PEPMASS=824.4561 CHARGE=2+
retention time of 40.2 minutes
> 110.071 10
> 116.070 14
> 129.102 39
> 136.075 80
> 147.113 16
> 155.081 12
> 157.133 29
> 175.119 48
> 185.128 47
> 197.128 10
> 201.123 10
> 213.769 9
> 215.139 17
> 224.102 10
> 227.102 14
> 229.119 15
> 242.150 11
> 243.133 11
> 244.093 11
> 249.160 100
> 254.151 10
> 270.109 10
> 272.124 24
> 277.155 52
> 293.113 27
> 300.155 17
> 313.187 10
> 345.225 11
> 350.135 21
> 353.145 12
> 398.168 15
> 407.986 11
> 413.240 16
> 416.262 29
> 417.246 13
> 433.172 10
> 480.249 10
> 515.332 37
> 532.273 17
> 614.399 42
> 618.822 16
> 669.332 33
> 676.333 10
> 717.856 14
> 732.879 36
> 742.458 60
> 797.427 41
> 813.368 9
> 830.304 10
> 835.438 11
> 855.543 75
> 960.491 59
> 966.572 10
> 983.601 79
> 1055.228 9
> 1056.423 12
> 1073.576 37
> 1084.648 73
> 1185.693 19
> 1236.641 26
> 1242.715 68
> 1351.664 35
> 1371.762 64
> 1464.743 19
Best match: IYEGTTQLQVVAAVR
ID confidence: 99%
PTMs: none
Calculated monoisotopic mass: 1646.8992 Da
Error: -0.9 ppm
Explained intensity: 52%
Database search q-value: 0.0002
Peptide ends: one end was not made by the enzyme
Explained peaks: y1 at 175.119, y3 at 345.225, y4 at 416.262, y5 at 515.332, y6 at 614.399, y7 at 742.458, y8 at 855.543, y9 at 983.601, y10 at 1084.648, y11 at 1185.693, y12 at 1242.715, y13 at 1371.762, b2 at 277.155, y9-NH3 at 966.572, a2 at 249.160, int QL at 242.150, int YE at 293.113, int YEG at 350.135, Imm-Y at 136.075

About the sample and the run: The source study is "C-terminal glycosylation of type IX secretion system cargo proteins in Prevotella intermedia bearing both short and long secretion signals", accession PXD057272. Biological source: Prevotella intermedia ATCC 25611 = DSM 20706. Experimental condition: strain: ATCC 25611; medium: brain-heart infusion and tryptic soy broth with hemin, vitamin K and cysteine; time: 24 h growth. Proteolysis: trypsin. Data were collected on Orbitrap Fusion Lumos.